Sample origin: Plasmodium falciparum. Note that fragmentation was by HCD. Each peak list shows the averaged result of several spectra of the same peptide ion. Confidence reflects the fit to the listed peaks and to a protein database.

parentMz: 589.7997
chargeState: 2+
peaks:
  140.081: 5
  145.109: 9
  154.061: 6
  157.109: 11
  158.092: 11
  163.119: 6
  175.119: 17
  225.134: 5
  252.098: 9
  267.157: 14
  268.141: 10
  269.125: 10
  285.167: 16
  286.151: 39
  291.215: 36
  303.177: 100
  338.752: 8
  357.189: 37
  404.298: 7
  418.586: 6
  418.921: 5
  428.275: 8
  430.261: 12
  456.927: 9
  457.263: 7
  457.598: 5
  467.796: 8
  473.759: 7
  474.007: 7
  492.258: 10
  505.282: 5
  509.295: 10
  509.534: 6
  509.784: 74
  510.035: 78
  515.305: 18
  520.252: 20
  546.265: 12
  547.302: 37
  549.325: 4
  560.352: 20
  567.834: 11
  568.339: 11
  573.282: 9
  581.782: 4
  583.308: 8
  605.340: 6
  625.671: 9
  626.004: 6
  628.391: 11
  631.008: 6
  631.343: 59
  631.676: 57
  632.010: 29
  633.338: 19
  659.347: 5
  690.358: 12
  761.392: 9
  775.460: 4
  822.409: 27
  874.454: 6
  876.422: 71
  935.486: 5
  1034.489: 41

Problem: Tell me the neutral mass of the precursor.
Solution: 1177.585 Da; that is (m/z − 1.00728) times 2.

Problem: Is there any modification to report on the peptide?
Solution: Yep: an iTRAQ 4-plex tag on the N-terminus.

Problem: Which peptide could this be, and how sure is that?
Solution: {"[+144.1021]-PDYLGADQR": 0.99}

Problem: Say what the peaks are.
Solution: intact tag = 145.109, y1-H2O = 157.109, y1-NH3 = 158.092, y1 = 175.119, y2-H2O = 285.167, y2-NH3 = 286.151, y2 = 303.177, b2 = 357.189, a3 = 492.258, b3 = 520.252, y5 = 546.265, a4 = 605.340, b4 = 633.338, y6 = 659.347, b5 = 690.358, b6 = 761.392, y7 = 822.409, b7 = 876.422

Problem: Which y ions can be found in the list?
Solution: y1, y2, y5, y6 and y7.

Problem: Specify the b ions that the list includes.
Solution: b2, b3, b4, b5, b6 and b7.

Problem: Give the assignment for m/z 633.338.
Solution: mz=633.338; ion=b4; description=the first 4 residues (PDYL), charge 1+